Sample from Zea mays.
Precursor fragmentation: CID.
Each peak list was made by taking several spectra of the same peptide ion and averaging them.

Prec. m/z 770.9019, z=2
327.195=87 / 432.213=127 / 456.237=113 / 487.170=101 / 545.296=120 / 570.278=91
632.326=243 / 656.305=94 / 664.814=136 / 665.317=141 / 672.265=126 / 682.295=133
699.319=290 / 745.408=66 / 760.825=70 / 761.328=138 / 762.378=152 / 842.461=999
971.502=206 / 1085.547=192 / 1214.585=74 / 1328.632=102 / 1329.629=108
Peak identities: 432.213 -> y3 +EQR | 545.296 -> y4 +L | 632.326 -> y5 +S | 745.408 -> y6 +L | 842.461 -> y7 +P | 971.502 -> y8 +E | 1085.547 -> y9 +N | 1214.585 -> y10 +E | 1328.632 -> y11 +N | 664.814 -> y11++ | 327.195 -> b3 +VIN | 456.237 -> b4 +E | 570.278 -> b5 +N | 699.319 -> b6 +E | 656.305 -> y11-NH3++ | 682.295 -> b6-NH3 | 762.378 -> precursor-NH3++ | 487.170 -> int(NENE) | 665.317 -> y11++ isotope | 1329.629 -> y11 isotope
Best match: VINENEPLSLEQR [99%]
Mods: none | Molecular formula: C65H109N19O24 | Matched intensity: 91% | Order not shown by the fragments: V1-I2, E11-R13